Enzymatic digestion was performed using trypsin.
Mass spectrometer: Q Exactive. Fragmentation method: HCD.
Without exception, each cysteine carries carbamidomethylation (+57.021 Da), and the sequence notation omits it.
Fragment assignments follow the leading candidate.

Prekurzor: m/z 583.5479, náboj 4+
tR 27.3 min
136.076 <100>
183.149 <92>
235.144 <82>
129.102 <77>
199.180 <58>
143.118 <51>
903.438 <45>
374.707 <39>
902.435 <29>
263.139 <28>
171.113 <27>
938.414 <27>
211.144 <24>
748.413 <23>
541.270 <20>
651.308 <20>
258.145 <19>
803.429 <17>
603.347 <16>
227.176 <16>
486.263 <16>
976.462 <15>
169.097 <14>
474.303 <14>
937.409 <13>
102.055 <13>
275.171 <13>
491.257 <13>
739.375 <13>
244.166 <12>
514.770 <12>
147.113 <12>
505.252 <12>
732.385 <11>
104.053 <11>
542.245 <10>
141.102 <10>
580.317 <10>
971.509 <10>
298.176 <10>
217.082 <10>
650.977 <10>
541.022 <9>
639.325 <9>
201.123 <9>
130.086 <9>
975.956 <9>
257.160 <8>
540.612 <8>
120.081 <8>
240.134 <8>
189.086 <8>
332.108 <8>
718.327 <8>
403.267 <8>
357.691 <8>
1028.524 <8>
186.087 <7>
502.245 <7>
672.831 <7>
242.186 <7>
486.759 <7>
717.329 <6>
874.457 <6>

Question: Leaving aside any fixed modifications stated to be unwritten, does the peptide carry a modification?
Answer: No, nothing to report.

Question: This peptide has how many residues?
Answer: A total of 22 residues.

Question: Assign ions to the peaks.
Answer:
147.113 → y1 +K
275.171 → y2 +Q
403.267 → y3 +K
474.303 → y4 +A
603.347 → y5 +E
732.385 → y6 +E
803.429 → y7 +A
874.457 → y8 +A
971.509 → y9 +P
486.263 → y9^2
1028.524 → y10 +G
514.770 → y10^2
672.831 → y13^2 +GQM
540.612 → y15^3 +FK
975.956 → y18^2 +SED
650.977 → y18^3
541.022 → y20^4 +PL
171.113 → b2 +VA
129.102 → y1-H2O
130.086 → y1-NH3
257.160 → y2-H2O
258.145 → y2-NH3
357.691 → y6-H2O^2
143.118 → a2
240.134 → internal-PAA
298.176 → internal-PLS
332.108 → internal-SED
542.245 → internal-PLSED
102.055 → imm E
104.053 → imm M
120.081 → imm F
541.270 → y20^4 isotope
651.308 → y18^3 isotope
976.462 → y18^2 isotope

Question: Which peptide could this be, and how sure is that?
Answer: VAPLSEDFKGQMGPAAEEAKQK
Assignment confidence: secure, 99%